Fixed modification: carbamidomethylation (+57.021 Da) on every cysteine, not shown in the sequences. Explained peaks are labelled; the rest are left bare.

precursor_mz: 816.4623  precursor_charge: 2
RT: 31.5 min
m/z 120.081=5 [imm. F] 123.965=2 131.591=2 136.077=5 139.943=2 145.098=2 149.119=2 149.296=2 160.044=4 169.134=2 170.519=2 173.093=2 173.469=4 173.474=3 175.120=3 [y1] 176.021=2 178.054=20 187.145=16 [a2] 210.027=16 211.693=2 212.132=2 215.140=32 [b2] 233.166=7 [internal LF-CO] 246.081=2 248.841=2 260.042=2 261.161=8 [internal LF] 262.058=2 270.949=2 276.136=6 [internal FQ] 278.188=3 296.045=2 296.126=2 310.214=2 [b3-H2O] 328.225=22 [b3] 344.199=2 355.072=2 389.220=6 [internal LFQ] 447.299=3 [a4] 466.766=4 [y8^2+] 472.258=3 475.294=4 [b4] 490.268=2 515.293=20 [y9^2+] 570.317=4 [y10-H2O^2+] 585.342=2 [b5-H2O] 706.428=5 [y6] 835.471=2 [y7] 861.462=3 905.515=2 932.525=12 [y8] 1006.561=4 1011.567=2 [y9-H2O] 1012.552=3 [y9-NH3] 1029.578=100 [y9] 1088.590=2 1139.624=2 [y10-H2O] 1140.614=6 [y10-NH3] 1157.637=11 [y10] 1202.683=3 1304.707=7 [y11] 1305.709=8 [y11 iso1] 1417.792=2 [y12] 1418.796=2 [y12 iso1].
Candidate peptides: {"TILFQPPEGTFIIR": 0.99}
Calculated mass: 1630.9083 Da
Mass error: +1.1 ppm
Matched intensity: 73%
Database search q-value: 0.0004
Species: Kuenenia stuttgartiensis
Neutral mass: 1630.910 Da
Order not fixed by the main ion series: T1-I2, G9-I13

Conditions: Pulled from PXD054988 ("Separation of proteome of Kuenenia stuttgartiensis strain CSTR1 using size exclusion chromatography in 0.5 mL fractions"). Sample from Candidatus Kuenenia stuttgartensis. Cell extract of the anammox bacterium Kuenenia stuttgartiensis strain CSTR1 was separated by size exclusion chromatography into 0.5 mL fractions. Each fraction and the crude extract were analysed by shotgun proteomics to map protein elution profiles. Sample conditions: run type: fraction series; strain: CSTR1; material: cell extract; extract: size exclusion fraction F18 (0.5 mL); fraction: F18. Digestion protease: trypsin. How were the spectra acquired? On Orbitrap Fusion, using HCD.